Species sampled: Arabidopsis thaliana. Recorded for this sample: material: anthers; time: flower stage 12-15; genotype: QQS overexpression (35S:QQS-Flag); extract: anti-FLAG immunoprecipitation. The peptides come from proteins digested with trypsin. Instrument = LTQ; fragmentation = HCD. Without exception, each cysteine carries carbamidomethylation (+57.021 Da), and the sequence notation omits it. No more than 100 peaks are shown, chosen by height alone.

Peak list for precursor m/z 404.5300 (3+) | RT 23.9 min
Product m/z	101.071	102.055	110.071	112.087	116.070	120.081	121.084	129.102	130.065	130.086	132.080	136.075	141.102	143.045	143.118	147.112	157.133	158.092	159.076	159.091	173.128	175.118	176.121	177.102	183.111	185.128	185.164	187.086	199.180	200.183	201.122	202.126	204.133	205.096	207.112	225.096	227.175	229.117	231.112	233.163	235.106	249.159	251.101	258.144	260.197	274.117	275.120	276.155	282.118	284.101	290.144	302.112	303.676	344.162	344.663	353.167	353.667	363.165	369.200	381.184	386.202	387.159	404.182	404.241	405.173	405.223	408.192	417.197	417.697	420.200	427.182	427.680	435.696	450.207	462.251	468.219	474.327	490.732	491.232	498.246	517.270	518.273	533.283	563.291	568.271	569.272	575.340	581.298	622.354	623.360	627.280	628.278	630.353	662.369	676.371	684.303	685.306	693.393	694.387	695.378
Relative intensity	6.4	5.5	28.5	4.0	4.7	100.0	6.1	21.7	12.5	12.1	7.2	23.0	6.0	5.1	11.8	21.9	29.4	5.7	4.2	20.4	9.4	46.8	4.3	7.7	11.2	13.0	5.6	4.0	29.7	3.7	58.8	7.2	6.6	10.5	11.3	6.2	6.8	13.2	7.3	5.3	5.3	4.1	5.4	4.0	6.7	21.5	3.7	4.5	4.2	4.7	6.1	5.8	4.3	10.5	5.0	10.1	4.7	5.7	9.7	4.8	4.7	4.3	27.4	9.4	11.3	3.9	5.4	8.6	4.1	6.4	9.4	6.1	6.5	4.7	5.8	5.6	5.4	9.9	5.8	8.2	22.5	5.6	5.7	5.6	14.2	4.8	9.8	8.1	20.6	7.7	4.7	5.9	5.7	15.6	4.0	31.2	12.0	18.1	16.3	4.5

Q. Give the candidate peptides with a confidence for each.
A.
#1 LLDWGEEGHR	99%

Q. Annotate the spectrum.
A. 175.12 [y1], 369.20 [y3], 498.25 [y4], 627.28 [y5], 684.30 [y6], 435.70 [y7^2+], 227.18 [b2], 158.09 [y1-NH3], 427.18 [y7-NH3^2+], 199.18 [a2], 102.06 [E immonium], 110.07 [H immonium], 112.09 [R-NH3 immonium], 159.09 [W immonium], 176.12 [y1 iso1], 200.18 [a2 iso1], 427.68 [y7-NH3^2+ iso1], 685.31 [y6 iso1]

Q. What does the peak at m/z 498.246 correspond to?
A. The signal at m/z 498.246 is annotated y4: the last 4 residues (EGHR), charge 1+.

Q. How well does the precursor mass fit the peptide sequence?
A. Error in ppm: -4.0 (calculated m/z 404.5316).

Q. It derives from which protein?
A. Serine/threonine-protein kinase 54 (CBC1, Q9SSA4), residues 136 to 145 (not unique: other genes encoding it, 2).